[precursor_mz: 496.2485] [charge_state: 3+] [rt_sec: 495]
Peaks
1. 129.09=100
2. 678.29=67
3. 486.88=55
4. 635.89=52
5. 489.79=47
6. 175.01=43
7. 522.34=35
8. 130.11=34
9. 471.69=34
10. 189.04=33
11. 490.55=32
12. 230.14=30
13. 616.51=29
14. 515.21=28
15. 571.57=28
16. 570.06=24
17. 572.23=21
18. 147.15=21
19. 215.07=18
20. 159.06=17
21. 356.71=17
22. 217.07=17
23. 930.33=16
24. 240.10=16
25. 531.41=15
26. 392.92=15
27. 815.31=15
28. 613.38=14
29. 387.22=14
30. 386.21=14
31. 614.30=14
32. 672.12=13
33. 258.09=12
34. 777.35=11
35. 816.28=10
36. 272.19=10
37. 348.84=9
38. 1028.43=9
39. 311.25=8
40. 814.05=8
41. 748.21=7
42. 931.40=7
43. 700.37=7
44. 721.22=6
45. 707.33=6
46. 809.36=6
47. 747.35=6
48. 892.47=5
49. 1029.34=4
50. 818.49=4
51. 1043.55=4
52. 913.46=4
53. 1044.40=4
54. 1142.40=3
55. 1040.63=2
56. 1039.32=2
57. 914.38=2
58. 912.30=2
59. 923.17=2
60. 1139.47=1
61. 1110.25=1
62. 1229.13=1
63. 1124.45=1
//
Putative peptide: SEKVIDHYENPR, 99%
Modifications: none; Precursor mass error: +1.7 ppm; Backbone bonds with an ion: 11 of 11; Observed mass: 1485.724 Da; Order taken from the database: none
Assigned peaks:
175.01 → y1
189.04 → a2
217.07 → b2
258.09 → y4++
272.19 → y2
348.84 → y8+++
386.21 → y3
486.88 → b8++
515.21 → y4
522.34 → y8++
571.57 → y9++
635.89 → y10++
678.29 → y5
700.37 → y11++
809.36 → b7
815.31 → y6
912.30 → y7-H2O
930.33 → y7
931.40 → y7 M+1
1043.55 → y8
1142.40 → y9

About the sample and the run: For digestion, trypsin was used. The peptide ions were fragmented by HCD; the mass spectrometer was Orbitrap Fusion. The fragment scans are low resolution (about ±0.5 m/z).